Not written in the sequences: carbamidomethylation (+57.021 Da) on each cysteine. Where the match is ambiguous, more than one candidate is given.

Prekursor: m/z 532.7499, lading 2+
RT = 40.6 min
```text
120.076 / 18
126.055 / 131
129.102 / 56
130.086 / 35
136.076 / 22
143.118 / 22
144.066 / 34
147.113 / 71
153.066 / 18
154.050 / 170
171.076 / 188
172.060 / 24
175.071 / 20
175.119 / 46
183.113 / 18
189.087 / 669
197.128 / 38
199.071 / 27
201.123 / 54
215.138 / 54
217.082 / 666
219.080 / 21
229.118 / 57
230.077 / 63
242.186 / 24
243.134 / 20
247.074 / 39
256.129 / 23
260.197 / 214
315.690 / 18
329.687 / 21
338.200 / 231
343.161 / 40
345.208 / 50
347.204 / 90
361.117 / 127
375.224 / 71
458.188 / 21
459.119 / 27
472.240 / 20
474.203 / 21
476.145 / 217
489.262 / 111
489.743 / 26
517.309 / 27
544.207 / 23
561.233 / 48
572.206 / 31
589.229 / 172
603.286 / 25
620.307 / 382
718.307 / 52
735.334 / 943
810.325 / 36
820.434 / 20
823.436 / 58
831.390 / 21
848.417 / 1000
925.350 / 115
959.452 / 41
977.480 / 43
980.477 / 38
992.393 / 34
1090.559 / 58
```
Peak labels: y7 848.417; y6 735.334; a2 189.087; b2 217.082; y5 620.307; int(DMND) 476.145; y2 260.197; int(DMN) 361.117; y4 489.262; y1 147.113; y3 375.224; int(ND) 230.077; int(ID) 229.118; y1-H2O 129.102; int(ID-CO) 201.123; int(EI-CO) 215.138; y6-NH3 718.307; y8-H2O 959.452; int(NDI) 343.161; int(DM) 247.074; y1-NH3 130.086; b2-H2O 199.071; y5-NH3 603.286; y2-H2O 242.186; y7-NH3 831.390; int(IDMN) 474.203; int(DM-CO) 219.080; y4-NH3 472.240; int(EI) 243.134
Candidate peptides:
1. SEIDMNDIK | very high
Formula: C43H73N11O18S
Theoretical neutral mass: 1063.4856 Da
Mass error: -0.3 ppm
Intensity explained: 72%
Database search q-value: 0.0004
Source protein: Annexin A1 (ANXA1, P04083)
Position in protein: 304-312
Species: Homo sapiens
Order taken from the database: S1-E2

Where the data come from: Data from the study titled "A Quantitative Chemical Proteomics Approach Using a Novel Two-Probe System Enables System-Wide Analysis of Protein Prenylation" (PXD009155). Organisms in this study: Homo sapiens and Mus musculus. Cleaved with trypsin. Note that the instrument was Q Exactive.